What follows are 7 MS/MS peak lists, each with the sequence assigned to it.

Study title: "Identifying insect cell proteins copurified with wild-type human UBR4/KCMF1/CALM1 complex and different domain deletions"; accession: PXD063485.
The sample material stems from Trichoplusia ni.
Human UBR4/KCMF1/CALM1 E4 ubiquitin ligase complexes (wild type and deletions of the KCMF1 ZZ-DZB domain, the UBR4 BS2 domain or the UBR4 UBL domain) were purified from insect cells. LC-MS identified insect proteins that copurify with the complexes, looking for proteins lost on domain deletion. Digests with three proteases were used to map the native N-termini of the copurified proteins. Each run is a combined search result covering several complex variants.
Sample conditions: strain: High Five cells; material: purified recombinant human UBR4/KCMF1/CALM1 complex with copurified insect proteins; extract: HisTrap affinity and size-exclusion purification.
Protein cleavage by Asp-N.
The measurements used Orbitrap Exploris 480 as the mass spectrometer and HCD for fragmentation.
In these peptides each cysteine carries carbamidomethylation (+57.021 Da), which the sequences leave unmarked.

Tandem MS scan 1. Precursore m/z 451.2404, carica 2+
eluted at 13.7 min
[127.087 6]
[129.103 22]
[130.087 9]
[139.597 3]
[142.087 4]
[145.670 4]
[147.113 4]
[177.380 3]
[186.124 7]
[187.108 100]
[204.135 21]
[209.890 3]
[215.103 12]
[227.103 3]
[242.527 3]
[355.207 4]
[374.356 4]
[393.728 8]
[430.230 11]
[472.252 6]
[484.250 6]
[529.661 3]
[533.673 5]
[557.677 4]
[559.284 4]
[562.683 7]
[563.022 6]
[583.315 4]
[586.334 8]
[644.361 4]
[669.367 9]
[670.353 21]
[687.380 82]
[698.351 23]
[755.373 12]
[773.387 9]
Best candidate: DVTRPEGK
ID confidence: very strong
Competing matches: none in contention
Molecular formula: C37H64N12O14
Marked peaks: 147.113 [y1+], 204.135 [y2+], 430.230 [y4+], 586.334 [y5+], 687.380 [y6+], 393.728 [y7++], 215.103 [b2+], 472.252 [b4+], 698.351 [b6+], 755.373 [b7+], 129.103 [y1-H2O+], 130.087 [y1-NH3+], 186.124 [y2-H2O+], 669.367 [y6-H2O+], 670.353 [y6-NH3+], 187.108 [a2+], 227.103 [int. PE], 355.207 [int. TRP], 484.250 [int. TRPE]

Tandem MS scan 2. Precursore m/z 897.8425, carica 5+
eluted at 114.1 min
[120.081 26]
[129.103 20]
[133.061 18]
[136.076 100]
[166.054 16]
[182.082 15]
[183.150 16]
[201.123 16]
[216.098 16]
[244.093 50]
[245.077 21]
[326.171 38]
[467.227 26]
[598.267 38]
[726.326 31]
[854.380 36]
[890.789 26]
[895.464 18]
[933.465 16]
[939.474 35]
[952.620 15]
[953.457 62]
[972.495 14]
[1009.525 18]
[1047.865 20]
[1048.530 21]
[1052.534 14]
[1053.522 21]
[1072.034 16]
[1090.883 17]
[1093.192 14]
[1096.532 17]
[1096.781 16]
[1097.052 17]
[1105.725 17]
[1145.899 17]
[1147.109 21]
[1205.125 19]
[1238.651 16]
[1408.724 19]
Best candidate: DQVANSSFVERVKKRGYEVVYMTEPIDEYVVQQMREY
ID confidence: strong
Competing matches: none in contention
Molecular formula: C198H306N52O63S2
Marked peaks: 182.082 [y1+], 467.227 [y3+], 598.267 [y4+], 726.326 [y5+], 854.380 [y6+], 953.457 [y7+], 1052.534 [y8+], 244.093 [b2+], 1408.724 [b24++], 939.474 [b24+++], 1009.525 [b26+++], 1047.865 [b27+++], 1090.883 [b28+++], 216.098 [a2+], 245.077 [int. DE], 326.171 [int. PID], 120.081 [imm. F], 136.076 [imm. Y]

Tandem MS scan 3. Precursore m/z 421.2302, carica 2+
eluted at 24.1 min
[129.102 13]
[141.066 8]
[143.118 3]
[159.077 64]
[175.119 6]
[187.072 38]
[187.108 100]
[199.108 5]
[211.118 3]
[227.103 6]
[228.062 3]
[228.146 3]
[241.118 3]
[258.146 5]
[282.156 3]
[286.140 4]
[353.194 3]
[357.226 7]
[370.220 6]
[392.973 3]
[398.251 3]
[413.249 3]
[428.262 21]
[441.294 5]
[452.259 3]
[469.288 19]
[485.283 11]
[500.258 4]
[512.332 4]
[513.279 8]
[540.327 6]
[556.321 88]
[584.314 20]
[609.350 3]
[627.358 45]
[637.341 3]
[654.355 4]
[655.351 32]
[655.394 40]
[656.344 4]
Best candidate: DAVARAAPA
ID confidence: very strong
Competing matches: none in contention
Molecular formula: C35H60N12O12
Marked peaks: 187.108 [y2+], 258.146 [y3+], 485.283 [y5+], 556.321 [y6+], 655.394 [y7+], 187.072 [b2+], 286.140 [b3+], 513.279 [b5+], 584.314 [b6+], 655.351 [b7+], 637.341 [b7-H2O+], 159.077 [a2+], 627.358 [a7+], 228.146 [int. AR], 370.220 [int. ARAA], 398.251 [int. AVAR]

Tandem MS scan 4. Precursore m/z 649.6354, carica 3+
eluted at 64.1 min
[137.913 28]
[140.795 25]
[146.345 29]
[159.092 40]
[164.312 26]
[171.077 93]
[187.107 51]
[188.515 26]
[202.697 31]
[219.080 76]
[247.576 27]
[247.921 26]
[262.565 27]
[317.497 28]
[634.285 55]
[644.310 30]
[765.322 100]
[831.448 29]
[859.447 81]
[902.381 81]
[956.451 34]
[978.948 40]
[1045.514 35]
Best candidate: DVVRNFQWHMERSQD
ID confidence: strong
Competing matches: none in contention
Molecular formula: C83H123N27O26S
Marked peaks: 634.285 [y5+], 765.322 [y6+], 902.381 [y7+], 859.447 [b7+], 1045.514 [b8+], 187.107 [a2+], 831.448 [a7+], 159.092 [imm. W]

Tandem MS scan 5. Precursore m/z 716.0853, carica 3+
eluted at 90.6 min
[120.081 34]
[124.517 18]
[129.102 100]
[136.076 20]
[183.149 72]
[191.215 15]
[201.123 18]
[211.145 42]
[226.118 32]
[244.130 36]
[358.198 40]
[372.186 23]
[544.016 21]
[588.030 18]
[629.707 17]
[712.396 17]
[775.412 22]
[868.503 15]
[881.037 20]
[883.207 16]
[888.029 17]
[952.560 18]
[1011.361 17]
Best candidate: DKQIINRPLVKLCPLPIE
ID confidence: strong
Competing matches: none in contention
Molecular formula: C97H168N26O26S
Marked peaks: 358.198 [y3+], 888.029 [y15++], 244.130 [b2+], 372.186 [b3+], 712.396 [b6+], 868.503 [b7+], 226.118 [b2-H2O+]

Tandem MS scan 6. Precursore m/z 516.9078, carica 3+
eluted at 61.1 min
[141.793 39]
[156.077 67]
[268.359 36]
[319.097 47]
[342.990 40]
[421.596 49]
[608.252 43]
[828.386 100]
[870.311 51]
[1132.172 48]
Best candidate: DIRADQELAMYSH
ID confidence: strong
Competing matches: none in contention
Molecular formula: C65H101N19O23S
Marked peaks: 156.077 [y1+], 608.252 [y5+], 828.386 [b7+]

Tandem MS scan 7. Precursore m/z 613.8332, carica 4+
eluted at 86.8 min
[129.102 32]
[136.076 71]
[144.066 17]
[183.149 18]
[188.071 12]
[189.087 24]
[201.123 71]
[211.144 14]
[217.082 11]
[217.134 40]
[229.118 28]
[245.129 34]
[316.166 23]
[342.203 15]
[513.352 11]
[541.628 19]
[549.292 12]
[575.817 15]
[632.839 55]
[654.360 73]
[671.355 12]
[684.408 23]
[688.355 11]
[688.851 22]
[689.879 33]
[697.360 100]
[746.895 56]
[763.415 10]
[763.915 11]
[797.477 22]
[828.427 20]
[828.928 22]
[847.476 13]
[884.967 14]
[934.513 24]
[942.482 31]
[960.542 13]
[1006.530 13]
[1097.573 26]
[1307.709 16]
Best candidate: DLLVKDLYVENCQLAHRRPL
ID confidence: very strong
Competing matches: none in contention
Molecular formula: C108H178N32O31S
Marked peaks: 575.817 [y9++], 632.839 [y10++], 697.360 [y11++], 746.895 [y12++], 828.427 [y13++], 884.967 [y14++], 942.482 [y15++], 1006.530 [y16++], 671.355 [y16+++], 229.118 [b2+], 342.203 [b3+], 797.477 [b7+], 960.542 [b8+], 211.144 [y2-H2O+], 688.355 [y11-H2O++], 688.851 [y11-NH3++], 201.123 [a2+], 136.076 [imm. Y], 828.928 [y13++ M+1]